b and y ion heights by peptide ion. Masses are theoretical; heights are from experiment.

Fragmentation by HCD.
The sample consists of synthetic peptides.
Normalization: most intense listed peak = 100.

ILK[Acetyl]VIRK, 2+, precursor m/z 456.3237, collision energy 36
685.472 (100) = y5; 515.366 (52) = y4; 798.556 (43) = y6; 399.782 (23) = y6++;
343.240 (22) = y5++; 416.298 (19) = y3; 147.113 (13) = y1; 397.281 (11) = b3;
227.175 (9) = b2; 303.214 (8) = y2; 383.271 (7) = b6++; 496.349 (1) = b4

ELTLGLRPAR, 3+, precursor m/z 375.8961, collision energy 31
335.211 (100) = y6++; 442.277 (90) = y8++; 391.753 (55) = y7++; 343.209 (18) = y3;
175.119 (10) = y1; 498.819 (7) = y9++; 306.701 (5) = y5++; 499.310 (4) = y4;
250.159 (3) = y4++; 243.134 (1) = b2; 669.415 (1) = y6

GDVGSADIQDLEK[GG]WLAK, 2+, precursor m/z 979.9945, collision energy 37
517.313 (100) = y4; 218.150 (89) = y2; 759.451 (80) = y5; 1116.605 (69) = y8;
1244.663 (55) = y9; 331.234 (54) = y3; 147.113 (45) = y1; 1001.578 (43) = y7;
888.494 (42) = y6; 272.124 (30) = b3; 329.146 (28) = b4; 602.242 (26) = b7;
1472.774 (23) = y11; 416.178 (16) = b5; 173.056 (14) = b2; 487.215 (14) = b6;
715.326 (12) = b8; 1543.812 (6) = y12

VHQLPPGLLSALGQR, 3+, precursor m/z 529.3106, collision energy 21
631.352 (100) = y6; 842.488 (65) = b8; 360.199 (64) = y3; 421.748 (54) = b8++;
478.290 (54) = b9++; 473.283 (51) = y4; 544.320 (37) = y5; 521.806 (23) = b10++;
372.722 (22) = y7++; 744.436 (22) = y7; 729.404 (18) = b7; 557.324 (16) = b11++;
613.866 (16) = b12++; 554.827 (11) = y11++; 316.180 (9) = y6++; 365.206 (9) = b7++;
955.572 (8) = b9; 303.178 (5) = y2; 642.377 (4) = b13++; 914.542 (4) = y9;
175.119 (3) = y1; 237.135 (3) = b2; 575.330 (3) = b5; 1113.641 (3) = b11;
288.169 (2) = b5++; 336.695 (2) = b6++; 429.264 (2) = y8++; 506.301 (2) = y10++

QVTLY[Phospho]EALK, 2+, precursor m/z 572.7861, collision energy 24
459.223 (100) = y7++; 917.438 (94) = y7; 703.306 (73) = y5; 816.390 (32) = y6;
228.134 (29) = b2; 147.113 (13) = y1; 408.699 (13) = y6++; 460.277 (12) = y4;
331.234 (6) = y3; 260.197 (5) = y2; 329.182 (4) = b3; 1016.506 (4) = y8;
442.266 (2) = b4; 508.757 (1) = y8++